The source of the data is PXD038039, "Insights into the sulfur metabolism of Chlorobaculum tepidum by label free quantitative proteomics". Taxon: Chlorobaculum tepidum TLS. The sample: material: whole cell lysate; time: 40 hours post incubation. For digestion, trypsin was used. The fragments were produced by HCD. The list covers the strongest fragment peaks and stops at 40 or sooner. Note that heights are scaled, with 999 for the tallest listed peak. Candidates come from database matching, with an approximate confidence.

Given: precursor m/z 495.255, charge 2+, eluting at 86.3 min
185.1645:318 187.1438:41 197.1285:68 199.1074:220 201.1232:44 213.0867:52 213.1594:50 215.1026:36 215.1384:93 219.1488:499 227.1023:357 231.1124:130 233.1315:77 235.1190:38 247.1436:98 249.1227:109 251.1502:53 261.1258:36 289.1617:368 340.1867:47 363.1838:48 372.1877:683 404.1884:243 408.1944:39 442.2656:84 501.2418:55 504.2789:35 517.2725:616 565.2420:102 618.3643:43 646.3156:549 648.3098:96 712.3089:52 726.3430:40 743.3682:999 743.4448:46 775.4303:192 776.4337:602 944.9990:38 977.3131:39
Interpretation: VFPEIDGGR
Chance of being right: 99%
Modifications: none
Formula: C44H68N12O14
Calculated monoisotopic mass: 988.4978 Da
Cleavages seen: 5 of 8
From protein: Alpha-1,4-glucan:maltose-1-phosphate maltosyltransferase (glgE, Q8KAR6)
Location: 28-36
Residues whose order the peaks leave open: V1-F2, G7-R9
What each peak is:
199.1074: internal PE-CO
219.1488: a2
227.1023: internal PE
247.1436: b2
289.1617: y3
340.1867: internal PEI
363.1838: y7-H2O^2
372.1877: y7^2
404.1884: y4
517.2725: y5
646.3156: y6
726.3430: y7-NH3
743.3682: y7